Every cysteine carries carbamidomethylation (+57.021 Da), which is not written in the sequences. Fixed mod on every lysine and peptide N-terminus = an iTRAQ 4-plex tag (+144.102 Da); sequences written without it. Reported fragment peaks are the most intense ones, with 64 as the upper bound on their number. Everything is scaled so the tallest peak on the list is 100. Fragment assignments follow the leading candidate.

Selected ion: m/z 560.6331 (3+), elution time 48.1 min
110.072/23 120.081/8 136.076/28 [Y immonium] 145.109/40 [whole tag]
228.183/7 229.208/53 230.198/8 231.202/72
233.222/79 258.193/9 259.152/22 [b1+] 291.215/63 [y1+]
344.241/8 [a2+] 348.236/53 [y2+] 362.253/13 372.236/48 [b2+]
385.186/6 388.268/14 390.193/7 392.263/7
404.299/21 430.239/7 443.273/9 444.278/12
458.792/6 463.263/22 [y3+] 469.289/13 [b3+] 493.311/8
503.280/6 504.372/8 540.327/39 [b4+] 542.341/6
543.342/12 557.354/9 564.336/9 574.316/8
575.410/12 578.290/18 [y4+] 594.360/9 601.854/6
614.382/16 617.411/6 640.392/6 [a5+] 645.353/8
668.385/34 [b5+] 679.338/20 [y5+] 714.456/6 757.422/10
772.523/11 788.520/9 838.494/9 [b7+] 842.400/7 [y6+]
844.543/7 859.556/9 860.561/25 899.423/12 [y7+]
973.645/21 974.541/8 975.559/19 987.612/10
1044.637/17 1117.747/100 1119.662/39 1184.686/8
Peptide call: NIPAQIGYTDDGK
Chance of being right: 99%
Modified residues: only the fixed ones | Monoisotopic mass: 1678.8770 Da | Precursor mass error: +0.3 ppm | Intensity explained: 36% | Bonds covered: 12 of 12 | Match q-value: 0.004 | Precursor neutral mass: 1678.877 Da | Termini: one end was not made by the enzyme | Residues the ladder does not order: none

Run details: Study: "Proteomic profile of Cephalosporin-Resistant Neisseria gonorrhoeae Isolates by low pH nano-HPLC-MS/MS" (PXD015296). This sample is of Neisseria gonorrhoeae origin. Recorded for this sample: material: cells; medium: GC agar; time: 20 h growth; extract: whole-cell lysate, tryptic peptides; itraq channels: reference strain ATCC 49226 (114) and three cephalosporin-resistant clinical isolates (115, 116, 117). The peptides come from proteins digested with trypsin. MS/MS acquired on Q Exactive.